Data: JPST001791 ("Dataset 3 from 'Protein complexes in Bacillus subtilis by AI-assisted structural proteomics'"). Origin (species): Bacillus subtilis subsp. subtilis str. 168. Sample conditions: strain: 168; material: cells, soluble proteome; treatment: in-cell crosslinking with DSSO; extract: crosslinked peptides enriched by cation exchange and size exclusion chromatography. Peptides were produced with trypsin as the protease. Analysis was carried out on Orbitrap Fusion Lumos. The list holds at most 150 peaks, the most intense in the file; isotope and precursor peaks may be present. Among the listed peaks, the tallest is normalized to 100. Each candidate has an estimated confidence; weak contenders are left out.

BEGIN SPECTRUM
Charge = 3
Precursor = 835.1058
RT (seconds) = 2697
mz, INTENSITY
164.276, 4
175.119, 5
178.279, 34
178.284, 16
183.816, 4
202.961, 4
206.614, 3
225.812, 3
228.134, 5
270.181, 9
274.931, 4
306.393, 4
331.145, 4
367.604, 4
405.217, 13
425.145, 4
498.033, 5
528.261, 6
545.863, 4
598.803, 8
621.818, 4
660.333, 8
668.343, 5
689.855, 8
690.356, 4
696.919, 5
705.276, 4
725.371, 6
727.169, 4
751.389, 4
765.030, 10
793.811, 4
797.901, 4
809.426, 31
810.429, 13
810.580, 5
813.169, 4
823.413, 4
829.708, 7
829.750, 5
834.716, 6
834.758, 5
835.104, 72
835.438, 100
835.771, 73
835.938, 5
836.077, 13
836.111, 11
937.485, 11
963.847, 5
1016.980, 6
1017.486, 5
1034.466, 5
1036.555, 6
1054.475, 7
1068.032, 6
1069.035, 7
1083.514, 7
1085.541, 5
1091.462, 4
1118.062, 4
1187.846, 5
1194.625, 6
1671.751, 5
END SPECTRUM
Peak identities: 175.119 y1 +R | 809.426 y7 | 405.217 y7++ | 937.485 y8 +Q | 1036.555 y9 +V | 1194.625 y11 +SA | 1068.032 y19++ | 270.181 b3 +AVV | 1083.514 b10 | 598.803 b11++ +I | 689.855 b13-H2O++ | 725.371 b14-H2O++ | 835.104 p+++ | 690.356 b13-H2O++ isotope | 810.429 y7 isotope | 835.438 p+++ isotope | 835.771 p+++ 2nd isotope | 836.111 p+++ 3rd isotope
Best hit: AVVVM[Oxidation]DSDHIILSAVQPETVAHR
Match probability: 0.90
Alternative assignments: n/a
Intensity explained: 59%
Bond coverage: 9 of 22
Taxon: Bacillus subtilis
Precursor neutral mass: 2502.296 Da
Order not fixed by the main ion series: A1-V3, M5-I10, S13-A14, P17-H22